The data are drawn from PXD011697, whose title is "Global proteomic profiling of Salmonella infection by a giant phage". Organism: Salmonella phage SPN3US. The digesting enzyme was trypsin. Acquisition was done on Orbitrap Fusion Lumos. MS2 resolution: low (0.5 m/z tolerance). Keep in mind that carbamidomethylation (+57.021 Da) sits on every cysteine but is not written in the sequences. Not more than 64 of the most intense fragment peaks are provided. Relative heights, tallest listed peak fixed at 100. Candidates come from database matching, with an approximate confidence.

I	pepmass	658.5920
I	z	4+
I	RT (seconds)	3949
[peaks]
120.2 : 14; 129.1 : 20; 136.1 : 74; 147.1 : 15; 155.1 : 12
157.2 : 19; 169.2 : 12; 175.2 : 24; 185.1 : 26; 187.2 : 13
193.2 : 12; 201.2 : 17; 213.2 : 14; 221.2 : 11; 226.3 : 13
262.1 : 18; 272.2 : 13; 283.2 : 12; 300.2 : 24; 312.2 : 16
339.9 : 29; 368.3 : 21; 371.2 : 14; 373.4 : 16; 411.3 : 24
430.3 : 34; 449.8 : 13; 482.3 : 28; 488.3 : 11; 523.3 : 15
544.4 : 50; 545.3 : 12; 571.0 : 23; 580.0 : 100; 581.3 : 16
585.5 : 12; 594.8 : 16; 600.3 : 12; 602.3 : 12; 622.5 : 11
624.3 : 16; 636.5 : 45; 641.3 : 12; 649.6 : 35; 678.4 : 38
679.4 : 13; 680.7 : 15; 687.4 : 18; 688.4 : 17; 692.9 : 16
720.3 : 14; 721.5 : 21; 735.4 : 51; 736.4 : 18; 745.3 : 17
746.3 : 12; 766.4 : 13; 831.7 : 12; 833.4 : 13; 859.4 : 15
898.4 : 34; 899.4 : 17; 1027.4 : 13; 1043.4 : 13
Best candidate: IAGHHSQQIDAILGYEYGPVAVHR [firm]
Mods: none | Precursor mass error: +1.3 ppm | Intensity explained: 59% | Backbone bonds with an ion: 16 of 23 | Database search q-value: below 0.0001 | Neutral mass: 2630.339 Da
Matched peaks: immonium Y (136.1), a2 or y1-H2O (157.2), y1 (175.2), b2 (185.1), y2 (312.2), y6^2+ (339.9), y7^2+ (368.3), y3 (411.3), b8^2+ (430.3), y8^2+ (449.8), y4 (482.3), a5 (488.3), b10^2+ (544.4), b11^2+ (580.0), y5 (581.3), y11^2+ (624.3), b12^2+ (636.5), y6 (678.4), y6 iso1 (679.4), b13^2+ (692.9), b14^2+ (721.5), y7 (735.4), y7 iso1 (736.4), b8 (859.4), y8 (898.4), y8 iso1 (899.4), y9 (1027.4)